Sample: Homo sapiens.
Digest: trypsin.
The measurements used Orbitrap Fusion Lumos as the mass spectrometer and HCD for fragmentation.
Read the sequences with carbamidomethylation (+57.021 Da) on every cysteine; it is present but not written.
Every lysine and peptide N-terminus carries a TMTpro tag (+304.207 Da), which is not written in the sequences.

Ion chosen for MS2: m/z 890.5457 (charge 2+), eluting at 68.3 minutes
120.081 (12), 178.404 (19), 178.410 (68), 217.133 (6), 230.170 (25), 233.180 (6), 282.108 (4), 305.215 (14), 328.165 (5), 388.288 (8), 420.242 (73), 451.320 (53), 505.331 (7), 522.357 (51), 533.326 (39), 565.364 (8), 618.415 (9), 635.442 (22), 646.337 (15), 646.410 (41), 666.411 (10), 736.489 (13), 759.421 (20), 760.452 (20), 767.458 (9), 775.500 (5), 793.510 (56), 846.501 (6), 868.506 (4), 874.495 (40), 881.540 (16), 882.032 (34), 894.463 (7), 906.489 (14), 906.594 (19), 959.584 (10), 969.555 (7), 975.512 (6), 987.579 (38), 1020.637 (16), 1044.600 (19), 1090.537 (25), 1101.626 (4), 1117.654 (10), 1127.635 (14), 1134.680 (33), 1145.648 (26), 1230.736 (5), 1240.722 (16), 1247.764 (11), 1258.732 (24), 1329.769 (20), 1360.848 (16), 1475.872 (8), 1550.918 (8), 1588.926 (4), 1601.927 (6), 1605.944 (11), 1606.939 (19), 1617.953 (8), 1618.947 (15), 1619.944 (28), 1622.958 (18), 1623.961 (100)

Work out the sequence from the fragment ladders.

The precursor sits at m/z 890.5457 with charge 2+, so the neutral mass is 1779.077 Da.

y series, reading in from the C-terminus, initial value water plus a proton (19.018):
y1 451.320: +432.302 = K(+304.21)
y2 522.357: +71.037 = A
y3 635.442: +113.085 = L/I
y4 736.489: +101.047 = T
y5 793.510: +57.021 = G
y6 906.594: +113.084 = L/I
y7 1020.637: +114.043 = N
y8 1134.680: +114.043 = N
y9 1247.764: +113.084 = L/I
y10 1360.848: +113.084 = L/I
Whole peptide (MH+) minus the last y ion: 419.24 = D with the terminal +304.21

From the N-terminus, the b series, with one proton (1.007) as its origin:
b1 420.242: +419.235 = D with the terminal +304.21
b2 533.326: +113.084 = L/I
b3 646.410: +113.084 = L/I
b4 760.452: +114.042 = N
b5 874.495: +114.043 = N
b6 987.579: +113.084 = L/I
b7 1044.600: +57.021 = G
b8 1145.648: +101.048 = T
b9 1258.732: +113.084 = L/I
b10 1329.769: +71.037 = A
MH+ - H2O - last b ion: 432.30 = K(+304.21)

Matched peptide: DLINNLGTIAK. Calculated mass: 1779.075 Da. Caveat: nothing in these steps tells L from I.

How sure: 99%
Interpreted peaks:
305.215,cleaved tag
420.242,b1
451.320,y1
505.331,a2
522.357,y2
533.326,b2
618.415,a3
635.442,y3
646.410,b3
736.489,y4
760.452,b4
775.500,y5-H2O
793.510,y5
846.501,a5
874.495,b5
881.540,parent-H2O++
882.032,parent-NH3++
906.594,y6
959.584,a6
987.579,b6
1020.637,y7
1044.600,b7
1117.654,y8-NH3
1127.635,b8-H2O
1134.680,y8
1145.648,b8
1230.736,y9-NH3
1240.722,b9-H2O
1247.764,y9
1258.732,b9
1329.769,b10
1360.848,y10